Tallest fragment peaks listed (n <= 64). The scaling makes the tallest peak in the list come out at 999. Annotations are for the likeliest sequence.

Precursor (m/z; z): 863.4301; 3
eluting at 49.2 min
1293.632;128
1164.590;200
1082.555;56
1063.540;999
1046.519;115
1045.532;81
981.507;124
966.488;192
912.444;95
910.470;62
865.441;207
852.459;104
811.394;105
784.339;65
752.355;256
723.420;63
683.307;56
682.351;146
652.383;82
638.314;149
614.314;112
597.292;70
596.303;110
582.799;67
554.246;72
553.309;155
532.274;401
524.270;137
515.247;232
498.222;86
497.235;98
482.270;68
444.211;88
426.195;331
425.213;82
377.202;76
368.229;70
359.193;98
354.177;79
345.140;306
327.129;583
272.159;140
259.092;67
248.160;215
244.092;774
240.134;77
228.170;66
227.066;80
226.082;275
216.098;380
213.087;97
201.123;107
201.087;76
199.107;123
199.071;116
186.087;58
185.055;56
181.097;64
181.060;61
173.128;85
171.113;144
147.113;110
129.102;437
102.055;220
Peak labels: 147.113 (y1 +K), 248.160 (y2 +T), 377.202 (y3 +E), 524.270 (y4 +F), 638.314 (y5 +N), 752.355 (y6 +N), 865.441 (y7 +L), 966.488 (y8 +T), 1063.540 (y9 +P), 532.274 (y9^2), 1164.590 (y10 +T), 582.799 (y10^2), 1293.632 (y11 +E), 244.092 (b2 +NE), 345.140 (b3 +T), 444.211 (b4 +V), 515.247 (b5 +A), 614.314 (b6 +V), 129.102 (y1-H2O), 359.193 (y3-H2O), 1045.532 (y9-H2O), 1046.519 (y9-NH3), 226.082 (b2-H2O), 227.066 (b2-NH3), 327.129 (b3-H2O), 426.195 (b4-H2O), 497.235 (b5-H2O), 498.222 (b5-NH3), 596.303 (b6-H2O), 597.292 (b6-NH3), 482.270 (b10-H2O^2), 216.098 (a2), 171.113 (int(VA)), 173.128 (int(TV-CO)), 181.097 (int(TP-H2O)), 186.087 (int(AN)), 199.107 (int(TP)), 201.087 (int(AE)), 201.123 (int(TV)), 228.170 (int(VK)), 240.134 (int(PAA)), 259.092 (int(EE)), 272.159 (int(TVA)), 354.177 (int(PAAN)), 368.229 (int(KPAA)), 425.213 (int(PAANA)), 102.055 (imm E)
Proposed sequence: NETVAVKPAANAEETPTLNNFETK [near certain, 99%]
PTMs: none; Monoisotopic mass: 2587.2766 Da; Error: -3.1 ppm; Matched intensity: 85%; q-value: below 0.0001; Species: Drosophila melanogaster; Precursor neutral mass: 2587.268 Da

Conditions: Species sampled: Drosophila melanogaster. Proteins were subjected to digestion with trypsin. MS instrument: Q Exactive | fragmentation: HCD.